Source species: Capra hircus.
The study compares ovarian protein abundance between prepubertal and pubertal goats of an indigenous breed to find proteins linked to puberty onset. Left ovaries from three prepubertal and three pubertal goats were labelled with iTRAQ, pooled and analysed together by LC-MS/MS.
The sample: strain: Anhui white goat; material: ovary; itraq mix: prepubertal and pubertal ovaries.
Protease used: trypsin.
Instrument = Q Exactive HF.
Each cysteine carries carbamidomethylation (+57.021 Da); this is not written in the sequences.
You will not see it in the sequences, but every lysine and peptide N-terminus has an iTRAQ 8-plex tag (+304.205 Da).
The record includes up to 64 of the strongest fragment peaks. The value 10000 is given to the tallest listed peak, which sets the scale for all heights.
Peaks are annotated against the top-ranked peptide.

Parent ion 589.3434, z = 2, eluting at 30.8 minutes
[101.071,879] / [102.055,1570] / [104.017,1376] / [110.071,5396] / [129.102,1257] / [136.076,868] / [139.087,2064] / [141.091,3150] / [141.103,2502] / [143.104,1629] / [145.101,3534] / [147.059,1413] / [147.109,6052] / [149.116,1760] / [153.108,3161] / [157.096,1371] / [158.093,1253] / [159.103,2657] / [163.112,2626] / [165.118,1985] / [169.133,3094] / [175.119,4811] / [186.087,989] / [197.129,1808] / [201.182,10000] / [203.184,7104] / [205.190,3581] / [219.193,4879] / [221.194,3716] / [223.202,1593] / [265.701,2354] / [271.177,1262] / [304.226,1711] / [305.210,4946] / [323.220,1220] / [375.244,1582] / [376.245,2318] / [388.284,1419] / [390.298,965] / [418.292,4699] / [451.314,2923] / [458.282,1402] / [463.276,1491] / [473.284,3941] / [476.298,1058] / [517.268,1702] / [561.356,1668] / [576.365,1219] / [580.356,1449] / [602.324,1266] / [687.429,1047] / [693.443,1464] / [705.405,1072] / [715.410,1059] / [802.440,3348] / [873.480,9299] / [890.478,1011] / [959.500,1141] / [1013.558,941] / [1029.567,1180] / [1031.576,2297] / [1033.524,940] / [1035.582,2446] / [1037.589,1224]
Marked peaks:
175.119 y1
473.284 y4
602.324 y5
715.410 y6
802.440 y7
376.245 b1
463.276 b2
576.365 b3
705.405 b4
890.478 b6
158.093 y1-NH3
271.177 y2-NH3
101.071 imm(Q)
102.055 imm(E)
305.210 intact tag
Possible sequences: {"ASLEGQLR": "80%", "ASLEGQIR": "20%"}
Precursor neutral mass: 1176.672 Da